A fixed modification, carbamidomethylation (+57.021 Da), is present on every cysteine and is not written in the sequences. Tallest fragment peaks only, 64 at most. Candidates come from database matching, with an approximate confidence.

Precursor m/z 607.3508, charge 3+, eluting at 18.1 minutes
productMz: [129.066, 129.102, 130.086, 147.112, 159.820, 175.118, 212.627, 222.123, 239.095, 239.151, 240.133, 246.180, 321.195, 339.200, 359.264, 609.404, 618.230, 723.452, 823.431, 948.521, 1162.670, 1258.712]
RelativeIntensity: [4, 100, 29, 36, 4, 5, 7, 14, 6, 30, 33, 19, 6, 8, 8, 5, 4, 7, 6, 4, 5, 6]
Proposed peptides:
- QKVEGALDQKNHLLVK [0.90]
Monoisotopic mass: 1819.0316 Da | Mass error: -0.6 ppm | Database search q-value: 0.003 | Measured neutral mass: 1819.031 Da
Matched peaks: internal GA 129.066, y1-H2O 129.102, y1-NH3 130.086, y1 147.112, b2-H2O 239.151, b2-NH3 240.133, y2 246.180, b3-NH3 339.200, y3 359.264, y5 609.404, y6 723.452, b8-H2O 823.431

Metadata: Source organism: Microbacterium sp. Sample conditions: strain: HG3. Proteins were cut into peptides with trypsin. Measurements were performed with Q Exactive HF as the instrument.